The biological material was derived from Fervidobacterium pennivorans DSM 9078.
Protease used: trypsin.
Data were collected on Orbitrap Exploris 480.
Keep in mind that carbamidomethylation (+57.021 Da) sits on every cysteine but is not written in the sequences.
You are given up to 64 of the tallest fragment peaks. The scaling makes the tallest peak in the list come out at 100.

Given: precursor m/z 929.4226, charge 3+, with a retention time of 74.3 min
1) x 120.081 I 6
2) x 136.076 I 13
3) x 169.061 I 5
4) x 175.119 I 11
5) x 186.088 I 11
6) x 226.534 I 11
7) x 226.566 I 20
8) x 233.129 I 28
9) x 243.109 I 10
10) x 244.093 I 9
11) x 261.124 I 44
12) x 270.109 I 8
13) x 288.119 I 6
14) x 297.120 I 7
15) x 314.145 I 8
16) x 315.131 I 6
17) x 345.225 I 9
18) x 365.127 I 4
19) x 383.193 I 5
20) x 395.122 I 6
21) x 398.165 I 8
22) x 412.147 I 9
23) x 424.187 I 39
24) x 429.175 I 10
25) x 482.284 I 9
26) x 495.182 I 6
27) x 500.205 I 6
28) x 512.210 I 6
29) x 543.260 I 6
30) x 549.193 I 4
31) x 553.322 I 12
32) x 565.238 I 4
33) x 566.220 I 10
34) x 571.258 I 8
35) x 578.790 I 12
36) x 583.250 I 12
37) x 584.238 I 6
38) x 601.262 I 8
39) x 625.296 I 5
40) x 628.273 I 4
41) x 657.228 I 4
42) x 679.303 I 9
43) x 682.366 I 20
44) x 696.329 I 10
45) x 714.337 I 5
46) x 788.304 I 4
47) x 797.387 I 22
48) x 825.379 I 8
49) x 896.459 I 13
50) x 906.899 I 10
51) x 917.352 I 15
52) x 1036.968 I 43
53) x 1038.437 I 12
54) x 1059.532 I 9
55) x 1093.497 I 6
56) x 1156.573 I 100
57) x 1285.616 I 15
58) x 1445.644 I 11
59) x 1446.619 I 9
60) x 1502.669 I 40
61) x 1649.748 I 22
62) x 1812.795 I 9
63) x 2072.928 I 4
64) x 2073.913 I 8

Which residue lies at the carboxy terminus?
Arginine (R)

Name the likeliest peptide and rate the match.
ANQDATIPYYFGCEPYVDEAHAVR (secure)

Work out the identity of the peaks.
Imm-F: 120.081
Imm-Y: 136.076
b2-NH3: 169.061
y1: 175.119
b2: 186.088
y4-NH3++: 233.129
internal NQ: 243.109
internal QD: 244.093
internal PY: 261.124
internal DAT-H2O: 270.109
internal DAT: 288.119
b3-NH3: 297.120
b3: 314.145
internal QDA: 315.131
y3: 345.225
internal FGC: 365.127
b4-NH3: 412.147
internal PYY: 424.187
b4: 429.175
y4: 482.284
b5: 500.205
y5: 553.322
internal PYYF: 571.258
y10++: 578.790
b6-H2O: 583.250
b6-NH3: 584.238
b6: 601.262
internal PYYFG: 628.273
y6: 682.366
b7-H2O: 696.329
b7: 714.337
internal PYYFGC: 788.304
y7: 797.387
y14++: 825.379
y8: 896.459
y15++: 906.899
y17++: 1036.968
y9: 1059.532
y18++: 1093.497
y10: 1156.573
y11: 1285.616
y12: 1445.644
y13: 1502.669
y14: 1649.748
y15: 1812.795
y17: 2072.928

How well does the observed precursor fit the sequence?
The computed m/z is 929.4220; the error is therefore +0.6 ppm.

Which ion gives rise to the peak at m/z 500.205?
The ion b5 accounts for m/z 500.205: the first 5 residues (ANQDA), charge 1+.